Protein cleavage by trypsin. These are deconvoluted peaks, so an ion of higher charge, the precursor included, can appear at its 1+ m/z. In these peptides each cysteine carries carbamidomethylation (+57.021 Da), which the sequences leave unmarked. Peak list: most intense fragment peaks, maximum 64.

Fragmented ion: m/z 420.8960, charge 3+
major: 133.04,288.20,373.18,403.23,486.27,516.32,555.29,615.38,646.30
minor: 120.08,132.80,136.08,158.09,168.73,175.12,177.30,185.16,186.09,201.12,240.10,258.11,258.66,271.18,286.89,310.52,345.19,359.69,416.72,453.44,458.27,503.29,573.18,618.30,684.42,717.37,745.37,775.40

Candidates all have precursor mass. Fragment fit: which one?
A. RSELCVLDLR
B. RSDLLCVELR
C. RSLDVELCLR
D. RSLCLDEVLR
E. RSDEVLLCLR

Final answer: A, RSELCVLDLR. How many b and y ions does each candidate match? 11 for A, 6 for B, 2 for C, 6 for D and 2 for E.

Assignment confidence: confident, 99%
Marked peaks:
288.20: y2
373.18: b3
486.27: b4
516.32: y4
646.30: b5
615.38: y5
133.04: imm. C(cam)
403.23: y3
175.12: y1
618.30: a5
458.27: a4
745.37: b6
345.19: a3
775.40: y6
271.18: y2-17
158.09: y1-17
258.66: y4^2